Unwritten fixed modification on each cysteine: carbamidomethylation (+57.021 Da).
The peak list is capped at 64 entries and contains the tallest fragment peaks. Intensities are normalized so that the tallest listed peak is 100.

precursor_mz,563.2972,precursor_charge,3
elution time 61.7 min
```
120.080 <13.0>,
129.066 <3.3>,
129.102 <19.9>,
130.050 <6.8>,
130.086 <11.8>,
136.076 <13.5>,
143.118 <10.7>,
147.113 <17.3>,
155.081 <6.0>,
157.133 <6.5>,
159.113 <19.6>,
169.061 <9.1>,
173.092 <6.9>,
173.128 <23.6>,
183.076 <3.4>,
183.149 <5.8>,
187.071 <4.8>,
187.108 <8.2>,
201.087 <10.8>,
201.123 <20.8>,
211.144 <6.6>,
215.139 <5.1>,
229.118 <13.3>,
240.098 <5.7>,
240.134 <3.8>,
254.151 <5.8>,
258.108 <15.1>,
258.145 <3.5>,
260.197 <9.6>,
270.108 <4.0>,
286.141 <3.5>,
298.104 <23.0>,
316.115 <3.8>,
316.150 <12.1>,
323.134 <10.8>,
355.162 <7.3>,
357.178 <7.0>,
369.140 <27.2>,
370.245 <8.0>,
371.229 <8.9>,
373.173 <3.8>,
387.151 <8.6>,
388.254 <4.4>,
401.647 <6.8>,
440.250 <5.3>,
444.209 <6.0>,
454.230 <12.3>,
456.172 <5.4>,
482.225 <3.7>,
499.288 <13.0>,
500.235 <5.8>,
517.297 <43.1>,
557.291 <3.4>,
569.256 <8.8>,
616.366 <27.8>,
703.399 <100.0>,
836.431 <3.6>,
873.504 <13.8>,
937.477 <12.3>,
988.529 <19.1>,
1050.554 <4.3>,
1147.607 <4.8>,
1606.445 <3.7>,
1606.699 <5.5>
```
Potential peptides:
- EGEAISLDGLSVEQLK	99%
PTMs: none
Elemental formula: C72H122N18O28
Bonds covered: 12 of 15
Neutral mass: 1686.870 Da
Order not shown by the fragments: E1-G2, S6-L7, G9-L10
Peak identities: 129.102 is y1-H2O, 130.086 is y1-NH3, 147.113 is y1, 159.113 is int. SV-CO, 169.061 is b2-H2O, 173.092 is int. EA-CO, 173.128 is int. IS-CO, 183.076 is int. EA-H2O, 187.071 is b2, 187.108 is int. SV, 201.087 is int. EA, 201.123 is int. IS, 229.118 is int. LD, 240.098 is int. EQ-H2O, 240.134 is int. GLS-H2O, 258.108 is int. EQ, 258.145 is int. GLS, 260.197 is y2, 286.141 is int. LDG, 298.104 is b3-H2O, 316.115 is b3, 316.150 is int. SLD, 357.178 is int. VEQ, 369.140 is b4-H2O, 370.245 is y3-H2O, 371.229 is y3-NH3, 373.173 is int. SLDG, 387.151 is b4, 388.254 is y3, 444.209 is int. SVEQ, 482.225 is b5-H2O, 499.288 is y4-H2O, 500.235 is b5, 517.297 is y4, 557.291 is precursor-H2O(3+), 569.256 is b6-H2O, 616.366 is y5, 703.399 is y6, 873.504 is y8, 988.529 is y9

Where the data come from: The sample under study is from Schistosoma mansoni. Recorded for this sample: material: esophageal fragment; time: adult, 45 days after mouse infection. The protein sample was treated with trypsin for digestion.